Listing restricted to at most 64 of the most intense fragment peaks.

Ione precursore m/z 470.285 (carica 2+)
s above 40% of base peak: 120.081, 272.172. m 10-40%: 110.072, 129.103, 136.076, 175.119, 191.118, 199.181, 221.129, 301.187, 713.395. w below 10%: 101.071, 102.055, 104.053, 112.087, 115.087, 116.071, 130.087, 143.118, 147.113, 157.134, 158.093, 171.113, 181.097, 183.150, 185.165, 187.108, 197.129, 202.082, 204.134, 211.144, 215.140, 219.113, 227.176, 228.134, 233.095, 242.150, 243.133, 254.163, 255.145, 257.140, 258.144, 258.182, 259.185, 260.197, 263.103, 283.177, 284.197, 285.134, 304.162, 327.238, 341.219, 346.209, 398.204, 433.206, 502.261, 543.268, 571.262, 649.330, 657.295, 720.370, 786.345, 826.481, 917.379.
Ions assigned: y1 at 175.119; y2 at 272.172; y7 at 713.395; y8 at 826.481; b2 at 227.176; b3 at 284.197; y1-17 at 158.093; y2-18 at 254.163; y2-17 at 255.145; a2 at 199.181; int(GAV) at 228.134; int(LGA) at 242.150; int(LGAV) at 341.219; imm R-17 at 112.087
First choice: ILGAVVDPR - 99%
Formula: C42H74N12O12 | Theoretical neutral mass: 938.5549 Da | Explained intensity: 42% | Bond coverage: 5 of 8 | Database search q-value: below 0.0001 | From protein: WD repeat protein (NCU08485, Q1K8G7) | Taxon: Neurospora crassa

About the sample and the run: This sample is of Neurospora crassa origin. Conditions of this sample: strain: FGSC 2489; genotype: wild type; medium: Vogel's salts, pre-grown on 2% sucrose; treatment: D-galacturonic acid + L-rhamnose; dose: 1 mM each; time: 2 minute. The digestion used trypsin. Spectra from Q Exactive.